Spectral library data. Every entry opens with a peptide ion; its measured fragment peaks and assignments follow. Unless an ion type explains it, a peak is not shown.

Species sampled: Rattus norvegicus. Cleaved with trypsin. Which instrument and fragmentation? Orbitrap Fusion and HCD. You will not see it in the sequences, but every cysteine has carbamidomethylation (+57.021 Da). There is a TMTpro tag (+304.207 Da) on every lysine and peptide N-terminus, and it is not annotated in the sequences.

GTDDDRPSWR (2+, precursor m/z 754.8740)
175.119/0.34 <y1>
305.214/0.22 <intact tag>
351.196/0.10 <y5++>
362.236/0.10 <b1>
408.709/0.09 <y6++>
466.222/0.15 <y7++>
545.283/1.00 <y4>
578.310/0.25 <b3>
667.819/0.10 <b9++>
683.372/0.13 <y5-H2O>
684.357/0.18 <y5-NH3>
693.337/0.40 <b4>
701.383/0.58 <y5>
745.868/0.65 <precursor-H2O++>
746.363/0.73 <precursor-NH3++>
799.384/0.11 <y6-NH3>
808.364/0.35 <b5>
816.411/0.25 <y6>
914.413/0.10 <y7-NH3>
931.438/0.15 <y7>
Match confidence: confident, 99%

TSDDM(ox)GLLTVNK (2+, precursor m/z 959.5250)
305.214/0.72 <intact tag>
378.267/0.14 <a1>
406.262/0.73 <b1>
451.320/0.70 <y1>
565.363/0.72 <y2>
608.321/0.38 <b3>
664.431/0.46 <y3>
695.353/0.20 <a4>
723.347/0.62 <b4>
765.479/0.51 <y4>
806.385/0.10 <b5-CH4SO>
863.406/0.22 <b6-CH4SO>
878.562/0.19 <y5>
927.405/0.14 <b6>
927.526/1.00 <precursor-CH4SO++>
976.490/0.35 <b7-CH4SO>
1048.668/0.13 <y7>
1089.574/0.24 <b8-CH4SO>
1131.704/0.17 <y8-CH4SO>
1153.571/0.11 <b8>
Match confidence: confident, 99%

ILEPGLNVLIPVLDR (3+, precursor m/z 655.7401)
155.081/0.17 <internal-PG>
169.133/0.09 <internal-PV-CO>
175.119/0.39 <y1>
186.123/0.11 <internal-NV-CO>
197.128/0.14 <internal-PV>
214.118/0.06 <internal-NV>
228.134/0.07 <internal-LN>
268.165/0.08 <internal-PGL>
290.145/0.05 <y2>
300.179/0.06 <y5++>
305.214/0.15 <intact tag>
310.212/0.07 <internal-IPV>
327.202/0.08 <internal-LNV>
382.208/0.31 <internal-PGLN>
386.203/0.09 <y3-NH3>
390.303/0.08 <a1>
418.298/0.37 <b1>
425.239/0.05 <internal-PVLD>
481.276/0.05 <internal-PGLNV>
531.382/0.29 <b2>
582.324/0.08 <y5-NH3>
599.351/0.74 <y5>
632.429/0.05 <a3>
660.424/1.00 <b3>
712.435/0.28 <y6>
796.488/0.08 <b5-H2O>
814.499/0.46 <b5>
825.518/0.43 <y7>
924.587/0.07 <y8>
927.583/0.09 <b6>
1038.630/0.11 <y9>
1041.625/0.09 <b7>
Match confidence: confident, 99%

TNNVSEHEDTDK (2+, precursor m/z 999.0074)
305.215/0.56 <intact tag>
406.262/0.34 <b1>
451.320/1.00 <y1>
520.306/0.30 <b2>
566.345/0.10 <y2>
606.352/0.11 <a3>
634.348/0.71 <b3>
667.395/0.56 <y3>
705.421/0.45 <a4>
733.416/0.48 <b4>
782.420/0.40 <y4>
820.447/0.18 <b5>
911.463/0.23 <y5>
921.497/0.11 <a6>
931.481/0.22 <b6-H2O>
949.490/0.50 <b6>
989.998/0.13 <precursor-H2O++>
1030.512/0.13 <y6-H2O>
1048.522/0.56 <y6>
1086.549/0.21 <b7>
1215.590/0.24 <b8>
1264.597/0.24 <y8>
1330.620/0.28 <b9>
1546.695/0.24 <b11>
Match confidence: confident, 99%

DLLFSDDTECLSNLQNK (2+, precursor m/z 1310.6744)
305.214/0.46 <intact tag>
420.241/1.00 <b1>
451.319/0.46 <y1>
505.330/0.15 <a2>
533.325/0.59 <b2>
548.336/0.06 <y2-NH3>
565.363/0.41 <y2>
618.414/0.14 <a3>
646.409/0.72 <b3>
675.409/0.05 <y3-H2O>
676.395/0.11 <y3-NH3>
693.421/0.27 <y3>
765.483/0.11 <a4>
793.478/0.28 <b4>
806.505/0.16 <y4>
862.407/0.07 <y12-NH3++>
880.510/0.10 <b5>
920.548/0.12 <y5>
995.536/0.13 <b6>
1007.581/0.15 <y6>
1110.563/0.17 <b7>
1120.666/0.05 <y7>
1280.694/0.06 <y8>
1340.652/0.10 <b9>
1500.682/0.07 <b10>
Match confidence: confident, 99%